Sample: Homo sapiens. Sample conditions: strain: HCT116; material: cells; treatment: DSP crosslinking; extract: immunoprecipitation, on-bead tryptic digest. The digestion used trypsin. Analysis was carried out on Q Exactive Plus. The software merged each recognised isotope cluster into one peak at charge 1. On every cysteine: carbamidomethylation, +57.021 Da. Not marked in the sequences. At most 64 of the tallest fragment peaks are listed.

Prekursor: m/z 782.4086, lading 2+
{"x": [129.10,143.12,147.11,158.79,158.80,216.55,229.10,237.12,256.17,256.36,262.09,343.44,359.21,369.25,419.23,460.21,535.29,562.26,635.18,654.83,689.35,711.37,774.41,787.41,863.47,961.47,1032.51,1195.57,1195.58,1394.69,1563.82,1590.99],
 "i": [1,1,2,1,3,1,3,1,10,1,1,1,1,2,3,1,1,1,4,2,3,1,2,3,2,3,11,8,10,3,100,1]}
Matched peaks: 256.17 b3; 369.25 b4; 654.83 y12++; 711.37 y13++; 787.41 y7; 961.47 y9; 1032.51 y10; 1195.57 y11; 1563.82 precursor
Peptide candidates: {"AALLYASSHSTLSSR": "high, 90%"}
Modified residues: none | Formula: C67H110N20O23 | Precursor mass error: -1.7 ppm | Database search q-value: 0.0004 | Source protein: G patch domain-containing protein 1 (GPATCH1, Q9BRR8) | Protein positions: 554-568 | Taxon: Homo sapiens | Measured neutral mass: 1562.803 Da